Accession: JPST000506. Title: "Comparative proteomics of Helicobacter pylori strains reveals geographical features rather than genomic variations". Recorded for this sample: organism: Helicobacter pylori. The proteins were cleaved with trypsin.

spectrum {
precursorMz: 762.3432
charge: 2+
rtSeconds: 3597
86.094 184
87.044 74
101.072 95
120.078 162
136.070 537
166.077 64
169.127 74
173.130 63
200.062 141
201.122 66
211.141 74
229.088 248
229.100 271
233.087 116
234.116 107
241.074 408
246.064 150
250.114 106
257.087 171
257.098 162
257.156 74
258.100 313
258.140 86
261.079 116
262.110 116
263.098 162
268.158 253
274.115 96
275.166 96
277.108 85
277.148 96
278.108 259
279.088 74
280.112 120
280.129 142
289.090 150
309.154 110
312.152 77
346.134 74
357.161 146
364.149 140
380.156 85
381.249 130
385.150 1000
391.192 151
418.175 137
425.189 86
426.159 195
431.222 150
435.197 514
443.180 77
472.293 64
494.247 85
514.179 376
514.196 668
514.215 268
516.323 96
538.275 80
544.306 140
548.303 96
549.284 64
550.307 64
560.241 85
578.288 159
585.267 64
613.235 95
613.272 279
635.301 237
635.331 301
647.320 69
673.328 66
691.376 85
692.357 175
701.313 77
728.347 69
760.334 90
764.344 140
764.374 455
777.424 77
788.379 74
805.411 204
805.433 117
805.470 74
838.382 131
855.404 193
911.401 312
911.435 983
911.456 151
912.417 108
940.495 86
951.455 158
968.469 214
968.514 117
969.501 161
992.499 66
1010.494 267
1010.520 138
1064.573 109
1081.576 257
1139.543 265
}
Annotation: 86.094 is imm. L/I; 101.072 is imm. Q; 120.078 is imm. F; 258.140 is y2-NH3; 275.166 is y2; 357.161 is a3; 364.149 is int. FES; 385.150 is b3; 418.175 is y3-NH3; 435.197 is y3; 514.196 is b4; 585.267 is a5; 613.272 is b5; 673.328 is y11-H2O^2; 760.334 is b6; 764.374 is y6; 911.435 is y7; 992.499 is y8-H2O; 1010.494 is y8; 1139.543 is y9
Peptide call: C[Carbamidomethyl]IQ[Ammonia-loss]EVFESLC[Carbamidomethyl]QK (prob. 50%); alternatively anything else (prob. 50%)
Precursor neutral mass: 1522.672 Da